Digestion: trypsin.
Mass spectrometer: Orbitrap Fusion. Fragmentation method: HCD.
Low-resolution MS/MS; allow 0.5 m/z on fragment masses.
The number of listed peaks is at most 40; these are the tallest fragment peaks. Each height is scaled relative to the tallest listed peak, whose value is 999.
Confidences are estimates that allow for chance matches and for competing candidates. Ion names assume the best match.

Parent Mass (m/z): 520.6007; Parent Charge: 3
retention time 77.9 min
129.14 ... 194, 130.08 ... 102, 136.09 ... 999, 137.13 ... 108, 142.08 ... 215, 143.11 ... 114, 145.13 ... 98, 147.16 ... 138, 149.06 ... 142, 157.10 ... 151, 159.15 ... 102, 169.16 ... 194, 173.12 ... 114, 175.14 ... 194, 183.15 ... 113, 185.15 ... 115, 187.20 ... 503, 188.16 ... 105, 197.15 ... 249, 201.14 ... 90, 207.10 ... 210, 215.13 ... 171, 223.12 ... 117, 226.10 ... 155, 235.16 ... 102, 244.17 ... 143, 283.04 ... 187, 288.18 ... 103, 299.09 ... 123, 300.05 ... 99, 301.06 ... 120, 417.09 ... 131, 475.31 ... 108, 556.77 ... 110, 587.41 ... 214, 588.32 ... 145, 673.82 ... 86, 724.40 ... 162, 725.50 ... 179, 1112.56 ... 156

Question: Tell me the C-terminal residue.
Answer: R = arginine.

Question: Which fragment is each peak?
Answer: 175.14: y1 | 288.18: y2 | 587.41: y4 | 724.40: y5 | 556.77: y9++ | 673.82: y11++ | 215.13: b2 | 157.10: y1-H2O | 197.15: b2-H2O | 187.20: a2 | 136.09: immonium Y | 159.15: immonium W

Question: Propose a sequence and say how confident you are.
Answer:
1. LTAYSDGQHLWLR: confident